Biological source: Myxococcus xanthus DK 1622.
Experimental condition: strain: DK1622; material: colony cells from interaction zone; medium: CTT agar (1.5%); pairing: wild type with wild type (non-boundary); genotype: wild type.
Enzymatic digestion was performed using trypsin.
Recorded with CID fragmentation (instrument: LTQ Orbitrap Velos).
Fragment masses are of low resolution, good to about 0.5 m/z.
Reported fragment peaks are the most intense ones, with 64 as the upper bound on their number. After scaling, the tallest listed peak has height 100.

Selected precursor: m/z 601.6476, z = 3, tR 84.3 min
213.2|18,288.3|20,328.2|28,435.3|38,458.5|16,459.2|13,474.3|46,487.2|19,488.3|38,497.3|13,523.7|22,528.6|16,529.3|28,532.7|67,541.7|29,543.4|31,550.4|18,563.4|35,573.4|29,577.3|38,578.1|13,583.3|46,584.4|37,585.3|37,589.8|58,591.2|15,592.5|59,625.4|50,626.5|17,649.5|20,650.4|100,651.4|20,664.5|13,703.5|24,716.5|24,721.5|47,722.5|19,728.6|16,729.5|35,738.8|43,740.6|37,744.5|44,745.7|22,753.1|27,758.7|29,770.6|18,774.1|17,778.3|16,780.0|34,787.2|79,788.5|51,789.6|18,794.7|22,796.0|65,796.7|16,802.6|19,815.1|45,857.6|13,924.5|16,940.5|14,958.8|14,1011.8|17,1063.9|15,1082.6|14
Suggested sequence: IVDPSLDPSSAASQFLR
Estimated probability: 99%
Modifications: none | Molecular formula: C79H127N21O27 | Calculated mass: 1801.9210 Da | Mass error: -0.0 ppm | Matched intensity: 43% | Cleavages seen: 11 of 16 | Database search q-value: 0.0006 | Protein: Lipoprotein (MXAN_7039, Q1CWS1) | Residues: 976-992 | Protein's organism: Myxococcus xanthus | Order not shown by the fragments: I1-V2, P4-L6, P8-S9, S10-A11
Peak identities:
ion	m/z
b2	213.2
y2	288.3
b3	328.2
y3	435.3
b10-H2O++	497.3
y10++ or b11-H2O++	532.7
b11++	541.7
y4	563.4
b12++	577.3
y11++	589.8
b6	625.4
b6 iso1	626.5
y5	650.4
y5 iso1	651.4
y6	721.5
y14++	738.8
b7	740.6
b15++	758.7
y15++	796.0
b16++	815.1
b9	924.5
b11	1082.6